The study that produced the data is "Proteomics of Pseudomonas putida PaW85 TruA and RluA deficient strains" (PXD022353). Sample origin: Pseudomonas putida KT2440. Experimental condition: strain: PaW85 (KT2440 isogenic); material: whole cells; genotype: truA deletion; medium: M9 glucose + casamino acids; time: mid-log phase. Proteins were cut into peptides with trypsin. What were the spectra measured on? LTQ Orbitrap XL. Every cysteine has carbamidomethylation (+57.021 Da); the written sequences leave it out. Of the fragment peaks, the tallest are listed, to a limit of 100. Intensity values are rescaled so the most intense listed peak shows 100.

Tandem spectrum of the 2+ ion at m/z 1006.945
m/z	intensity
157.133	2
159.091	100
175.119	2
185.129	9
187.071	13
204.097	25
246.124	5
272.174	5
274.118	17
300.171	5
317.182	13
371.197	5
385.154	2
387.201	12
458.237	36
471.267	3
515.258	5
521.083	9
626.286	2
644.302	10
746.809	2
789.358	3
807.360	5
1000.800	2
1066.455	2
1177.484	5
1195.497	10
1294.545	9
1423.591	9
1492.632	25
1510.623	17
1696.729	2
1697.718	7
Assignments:
internal LA-CO	157.133
imm. W	159.091
internal LA	185.129
y2-NH3	187.071
y2	204.097
internal SW-CO	246.124
internal WL-CO	272.174
internal SW	274.118
internal WL	300.171
y3	317.182
internal SWL	387.201
internal SWLA	458.237
b4	515.258
b5-H2O	626.286
b5	644.302
b13-H2O++	746.809
b6-H2O	789.358
b6	807.360
b9	1066.455
b10-H2O	1177.484
b10	1195.497
b11	1294.545
b12	1423.591
b13-H2O	1492.632
b13	1510.623
b14	1696.729
Candidate: EWKAEYGSDEVESWLAN (0.99)
PTMs: none | Formula: C90H125N21O32 | Calculated monoisotopic mass: 2011.8800 Da | Matched intensity: 92% | Backbone bonds with an ion: 10 of 16 | Order not shown by the fragments: E1-A4, G7-D9, A16-N17